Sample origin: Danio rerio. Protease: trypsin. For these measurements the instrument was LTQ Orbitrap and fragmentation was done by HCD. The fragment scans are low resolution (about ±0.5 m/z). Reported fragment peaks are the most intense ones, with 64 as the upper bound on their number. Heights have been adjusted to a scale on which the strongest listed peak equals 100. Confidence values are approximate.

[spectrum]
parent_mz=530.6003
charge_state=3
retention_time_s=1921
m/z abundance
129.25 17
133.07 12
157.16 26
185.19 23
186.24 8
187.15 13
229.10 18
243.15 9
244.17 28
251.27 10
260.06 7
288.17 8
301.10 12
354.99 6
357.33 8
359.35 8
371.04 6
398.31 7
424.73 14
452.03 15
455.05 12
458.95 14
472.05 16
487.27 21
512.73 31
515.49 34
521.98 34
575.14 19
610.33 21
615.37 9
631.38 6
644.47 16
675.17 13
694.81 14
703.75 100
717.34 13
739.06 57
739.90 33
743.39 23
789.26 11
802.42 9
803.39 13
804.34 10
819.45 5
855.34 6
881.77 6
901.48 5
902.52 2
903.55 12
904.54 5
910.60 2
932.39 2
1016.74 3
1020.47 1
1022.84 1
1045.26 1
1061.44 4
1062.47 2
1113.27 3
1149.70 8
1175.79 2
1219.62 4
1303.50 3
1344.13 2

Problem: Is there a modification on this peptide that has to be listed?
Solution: Yes, list carbamidomethylation on C7.

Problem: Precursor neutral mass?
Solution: 1588.779 Da, i.e. (m/z − 1.00728) × 3.

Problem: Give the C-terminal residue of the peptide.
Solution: Arginine, symbol R.

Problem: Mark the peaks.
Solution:
157.16 → a(2) or y(1)-H2O
185.19 → b(2)
359.35 → y(5)^2
371.04 → b(4)
575.14 → y(9)^2
610.33 → y(10)^2
644.47 → b(12)^2
675.17 → y(11)^2
703.75 → y(12)^2
717.34 → y(5)
739.06 → y(13)^2
802.42 → b(8)
855.34 → b(9)-H2O
901.48 → y(7)
902.52 → y(7) isotope
1061.44 → y(8)
1062.47 → y(8) isotope
1219.62 → y(10)

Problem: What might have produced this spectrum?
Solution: IAGEASC[Carbamidomethyl]LAHYNKR (firm)

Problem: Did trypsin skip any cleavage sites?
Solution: The sequence shows 1: after K13.

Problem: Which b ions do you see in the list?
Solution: b2, b4, b8 and b12.

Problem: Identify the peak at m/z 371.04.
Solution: m/z 371.04 = b(4); the first 4 residues (IAGE), charge 1+.

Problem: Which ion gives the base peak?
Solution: The signal at m/z 703.75 is annotated y(12)^2: the last 12 residues (GEASCLAHYNKR), charge 2+.